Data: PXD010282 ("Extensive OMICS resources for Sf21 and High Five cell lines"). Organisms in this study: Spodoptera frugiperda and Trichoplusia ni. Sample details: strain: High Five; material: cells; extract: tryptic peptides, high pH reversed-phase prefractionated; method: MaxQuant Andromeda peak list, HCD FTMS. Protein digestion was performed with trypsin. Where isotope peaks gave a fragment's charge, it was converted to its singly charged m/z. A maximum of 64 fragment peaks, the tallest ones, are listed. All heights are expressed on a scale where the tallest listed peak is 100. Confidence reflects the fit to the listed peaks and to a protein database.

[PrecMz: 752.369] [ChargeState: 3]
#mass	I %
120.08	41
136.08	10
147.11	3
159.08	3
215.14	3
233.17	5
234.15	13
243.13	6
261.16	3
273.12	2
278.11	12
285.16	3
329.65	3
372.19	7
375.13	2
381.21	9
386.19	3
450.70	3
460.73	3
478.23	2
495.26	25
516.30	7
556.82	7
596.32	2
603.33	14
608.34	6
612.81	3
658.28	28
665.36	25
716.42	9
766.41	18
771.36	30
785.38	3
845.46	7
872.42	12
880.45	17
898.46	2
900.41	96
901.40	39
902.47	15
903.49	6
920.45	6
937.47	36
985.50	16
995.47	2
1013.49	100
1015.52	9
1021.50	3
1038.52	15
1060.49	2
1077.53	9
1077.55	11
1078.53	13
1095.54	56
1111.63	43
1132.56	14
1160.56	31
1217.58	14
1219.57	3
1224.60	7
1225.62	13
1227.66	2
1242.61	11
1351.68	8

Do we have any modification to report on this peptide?
No, nothing to report.

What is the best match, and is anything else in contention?
1. DERQELELFGTGNTGINFSK, probability 99%

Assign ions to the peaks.
147.11 y1
234.15 y2
381.21 y3
495.26 y4
608.34 y5
665.36 y6
766.41 y7
880.45 y8
937.47 y9
1038.52 y10
1095.54 y11
1242.61 y12
658.28 b5
329.65 b5 2+
771.36 b6
386.19 b6 2+
900.41 b7
450.70 b7 2+
1013.49 b8
1160.56 b9
1217.58 b10
478.23 y4-NH3
920.45 y9-NH3
460.73 y9-NH3 2+
1021.50 y10-NH3
1077.53 y11-H2O
1078.53 y11-NH3
1224.60 y12-H2O
612.81 y12-H2O 2+
995.47 b8-H2O
872.42 b16-NH3 2+
985.50 a8
1132.56 a9
159.08 int(GT)
215.14 int(EL-CO)
233.17 int(LF-CO)
243.13 int(EL)
261.16 int(LF)
273.12 int(TGN)
285.16 int(GIN)
120.08 imm. F

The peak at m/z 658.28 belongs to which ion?
m/z 658.28 is assigned as b5, that is, the first 5 residues (DERQE), charge 1+.

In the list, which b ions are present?
b5, b6, b7, b8, b9 and b10.

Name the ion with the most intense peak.
The ion b8 gives the peak at m/z 1013.49; it corresponds to the first 8 residues (DERQELEL), charge 1+.